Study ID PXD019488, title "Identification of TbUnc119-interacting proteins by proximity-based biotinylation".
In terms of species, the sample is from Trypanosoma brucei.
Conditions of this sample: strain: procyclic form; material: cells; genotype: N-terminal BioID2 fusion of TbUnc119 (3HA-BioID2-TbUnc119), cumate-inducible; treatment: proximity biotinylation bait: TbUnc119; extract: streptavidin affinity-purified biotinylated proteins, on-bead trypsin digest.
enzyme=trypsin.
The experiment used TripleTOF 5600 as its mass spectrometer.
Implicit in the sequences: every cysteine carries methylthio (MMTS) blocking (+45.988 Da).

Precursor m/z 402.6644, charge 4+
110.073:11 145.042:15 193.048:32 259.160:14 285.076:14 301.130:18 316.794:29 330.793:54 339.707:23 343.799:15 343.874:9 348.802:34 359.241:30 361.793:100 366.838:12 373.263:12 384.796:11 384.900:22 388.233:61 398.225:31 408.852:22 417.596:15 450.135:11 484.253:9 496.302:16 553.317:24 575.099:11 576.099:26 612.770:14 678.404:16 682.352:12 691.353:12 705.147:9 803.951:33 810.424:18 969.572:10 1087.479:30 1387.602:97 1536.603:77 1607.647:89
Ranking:
#1 ACYHCQQEGHIAR | 0.99
Modifications: only the fixed ones
Formula: C64H98N22O19S4
Calculated monoisotopic mass: 1606.6261 Da
Precursor mass error: +1.5 ppm
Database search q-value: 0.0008
Observed mass: 1606.628 Da
Order not fixed by the main ion series: C5-Q6, Q7-E8, I11-R13
Peak assignments:
imm H	110.073
a2	193.048
y3	359.241
y10(3+)	408.852
y4	496.302
y5	553.317
y10(2+)	612.770
y7	810.424
y9	1087.479
y11	1387.602
y12	1536.603
precursor	1607.647